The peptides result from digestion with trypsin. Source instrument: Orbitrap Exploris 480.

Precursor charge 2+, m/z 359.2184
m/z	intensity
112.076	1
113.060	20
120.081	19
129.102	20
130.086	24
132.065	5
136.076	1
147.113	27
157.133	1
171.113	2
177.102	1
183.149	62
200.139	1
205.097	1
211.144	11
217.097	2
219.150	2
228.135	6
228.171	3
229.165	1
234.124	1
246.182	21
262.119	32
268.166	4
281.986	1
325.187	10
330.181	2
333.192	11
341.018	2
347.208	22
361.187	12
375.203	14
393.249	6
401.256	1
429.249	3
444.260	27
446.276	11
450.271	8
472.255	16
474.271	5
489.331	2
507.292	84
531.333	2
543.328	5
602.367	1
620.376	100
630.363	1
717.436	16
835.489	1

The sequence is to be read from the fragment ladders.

Precursor m/z = 359.2184, charge = 2+, neutral mass = 716.422 Da.

Take water plus a proton (19.018) as the start and read the y series from the C-terminus:
y1 147.113: +128.095 = K
y2 246.182: +99.069 = V
y3 393.249: +147.067 = F
y4 450.271: +57.022 = G
y5 507.292: +57.021 = G
y6 620.376: +113.084 = L/I
From the last y ion up to MH+: 97.05 = P

For the b series, read from the N-terminus and start from a proton (1.007):
b2 211.144: +210.137 = a gap consistent with L/I + P
b3 268.166: +57.022 = G
b4 325.187: +57.021 = G
b5 472.255: +147.068 = F
From the final b ion to the full peptide (MH+, water subtracted): 227.16 = a gap consistent with K + V

PLGGFVK, calculated mass 716.422 Da, is the peptide that was matched. The mass differences alone cannot distinguish L from I.

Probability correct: 99%
Annotation:
120.081	imm. F
129.102	y1-H2O
130.086	y1-NH3
147.113	y1
171.113	internal-LG
177.102	internal-GF-CO
183.149	a2
205.097	internal-GF
211.144	b2
228.135	internal-LGG
228.171	y2-H2O
246.182	y2
262.119	internal-GGF
268.166	b3
325.187	b4
361.187	internal-GGFV
375.203	internal-LGGF
393.249	y3
444.260	a5
450.271	y4
472.255	b5
507.292	y5
620.376	y6